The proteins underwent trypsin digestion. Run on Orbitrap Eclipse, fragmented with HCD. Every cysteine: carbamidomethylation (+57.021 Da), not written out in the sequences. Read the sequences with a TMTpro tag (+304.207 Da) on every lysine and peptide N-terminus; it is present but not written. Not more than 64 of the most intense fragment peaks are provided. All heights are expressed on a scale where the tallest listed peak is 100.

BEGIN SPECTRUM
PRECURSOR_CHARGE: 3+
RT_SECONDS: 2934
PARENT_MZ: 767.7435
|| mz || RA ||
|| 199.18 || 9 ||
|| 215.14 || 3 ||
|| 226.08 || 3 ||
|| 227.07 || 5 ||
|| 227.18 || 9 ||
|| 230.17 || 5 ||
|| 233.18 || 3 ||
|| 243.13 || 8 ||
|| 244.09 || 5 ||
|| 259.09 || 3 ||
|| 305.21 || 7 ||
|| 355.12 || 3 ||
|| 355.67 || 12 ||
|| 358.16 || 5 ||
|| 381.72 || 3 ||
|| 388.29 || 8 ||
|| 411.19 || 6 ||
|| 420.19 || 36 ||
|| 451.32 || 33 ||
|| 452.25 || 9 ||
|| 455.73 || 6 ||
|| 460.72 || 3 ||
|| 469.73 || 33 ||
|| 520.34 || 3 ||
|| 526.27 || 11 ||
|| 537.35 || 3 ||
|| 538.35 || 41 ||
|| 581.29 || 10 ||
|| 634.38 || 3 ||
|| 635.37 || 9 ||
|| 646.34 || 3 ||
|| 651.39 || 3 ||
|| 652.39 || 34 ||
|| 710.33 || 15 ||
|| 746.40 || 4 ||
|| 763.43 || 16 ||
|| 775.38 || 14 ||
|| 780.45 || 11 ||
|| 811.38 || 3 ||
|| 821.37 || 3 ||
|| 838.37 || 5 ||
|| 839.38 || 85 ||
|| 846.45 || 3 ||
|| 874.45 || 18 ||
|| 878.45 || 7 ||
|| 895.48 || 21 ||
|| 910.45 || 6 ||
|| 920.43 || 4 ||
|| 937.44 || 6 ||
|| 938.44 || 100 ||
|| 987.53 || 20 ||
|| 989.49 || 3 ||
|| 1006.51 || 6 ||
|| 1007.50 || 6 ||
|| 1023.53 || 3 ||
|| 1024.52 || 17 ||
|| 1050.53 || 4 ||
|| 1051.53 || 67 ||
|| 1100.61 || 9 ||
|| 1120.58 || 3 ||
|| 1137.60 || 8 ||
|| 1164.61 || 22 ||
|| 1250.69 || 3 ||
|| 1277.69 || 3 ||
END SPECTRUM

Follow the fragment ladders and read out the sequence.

Neutral precursor mass: 2300.209 Da, from m/z 767.7435 at charge 3+.

y series from the C-terminal end, starting value H2O + H+ (19.018):
y1 451.32: +432.30 = K(+304.21)
y2 538.35: +87.03 = S
y3 652.39: +114.04 = N
y4 780.45: +128.06 = Q
y5 895.48: +115.03 = D
y6 1024.52: +129.04 = E
y7 1137.60: +113.08 = L/I
y8 1250.69: +113.09 = L/I
Step from the final y ion to the whole peptide (MH+): 1050.53 = an unassigned stretch

Reading from the N-terminal end, the b series starts at a proton (1.007):
b1 452.25: +451.24 = M(+15.99) with the terminal +304.21
b2 581.29: +129.04 = E
b3 710.33: +129.04 = E
b4 839.38: +129.05 = E
b5 938.44: +99.06 = V
b6 1051.53: +113.09 = L/I
b7 1164.61: +113.08 = L/I
b8 1277.69: +113.08 = L/I

It matches M(+15.99)EEEVLLLEDQNSK, which is 2300.207 Da by calculation. Telling L from I takes more than these masses.

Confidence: near certain
Matched peaks:
* 451.32 = y1
* 538.35 = y2
* 652.39 = y3
* 780.45 = y4
* 895.48 = y5
* 1024.52 = y6
* 1137.60 = y7
* 1250.69 = y8
* 452.25 = b1
* 581.29 = b2
* 710.33 = b3
* 839.38 = b4
* 938.44 = b5
* 1051.53 = b6
* 1164.61 = b7
* 1277.69 = b8
* 520.34 = y2-H2O
* 634.38 = y3-H2O
* 635.37 = y3-NH3
* 763.43 = y4-NH3
* 381.72 = y4-H2O²⁺
* 878.45 = y5-NH3
* 1006.51 = y6-H2O
* 1007.50 = y6-NH3
* 1120.58 = y7-NH3
* 646.34 = b3-CH4SO
* 775.38 = b4-CH4SO
* 821.37 = b4-H2O
* 874.45 = b5-CH4SO
* 920.43 = b5-H2O
* 987.53 = b6-CH4SO
* 1100.61 = b7-CH4SO
* 811.38 = a4
* 910.45 = a5
* 1023.53 = a6
* 199.18 = int(LL-CO)
* 215.14 = int(LE-CO)
* 227.18 = int(LL)
* 243.13 = int(LE)
* 244.09 = int(DQ)
* 259.09 = int(EE)
* 358.16 = int(EEV)
* 305.21 = tag ion